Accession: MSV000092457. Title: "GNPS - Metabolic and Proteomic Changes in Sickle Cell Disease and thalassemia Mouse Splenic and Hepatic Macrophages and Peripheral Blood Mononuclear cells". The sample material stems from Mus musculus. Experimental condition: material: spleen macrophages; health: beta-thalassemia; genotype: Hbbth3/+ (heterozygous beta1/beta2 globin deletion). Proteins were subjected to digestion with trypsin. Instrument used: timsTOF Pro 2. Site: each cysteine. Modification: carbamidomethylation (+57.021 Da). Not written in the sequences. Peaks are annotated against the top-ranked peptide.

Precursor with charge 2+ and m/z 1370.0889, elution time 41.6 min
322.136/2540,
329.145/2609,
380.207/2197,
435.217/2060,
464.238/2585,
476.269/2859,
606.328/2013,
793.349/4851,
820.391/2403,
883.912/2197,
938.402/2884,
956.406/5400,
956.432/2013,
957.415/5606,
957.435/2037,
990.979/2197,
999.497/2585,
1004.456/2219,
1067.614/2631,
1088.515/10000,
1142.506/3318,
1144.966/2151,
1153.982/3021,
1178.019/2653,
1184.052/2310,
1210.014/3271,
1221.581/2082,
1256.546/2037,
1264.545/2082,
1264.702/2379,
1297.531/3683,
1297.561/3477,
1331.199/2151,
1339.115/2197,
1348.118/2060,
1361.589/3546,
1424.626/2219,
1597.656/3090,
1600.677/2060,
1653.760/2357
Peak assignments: 476.269 y4 | 1297.531 y11 | 1597.656 y13 | 322.136 b3 | 435.217 b4 | 793.349 b7 | 956.406 b8 | 1142.506 b10 | 1256.546 b11 | 938.402 b8-H2O | 1424.626 b12-H2O | 957.415 b8 isotope
First choice: GTYLGDWYSVNWM(ox)EDSDVEDLTK
Est. probability: 90%
Mods: oxidation on M13 | Elemental formula: C121H171N27O44S | Mass error: -2.2 ppm | Protein: Legumain (Lgmn, O89017) | Taxon: Mus musculus | Measured neutral mass: 2738.163 Da | Order not shown by the fragments: G1-Y3, G5-W7, S9-V10, M13-E19, D20-K23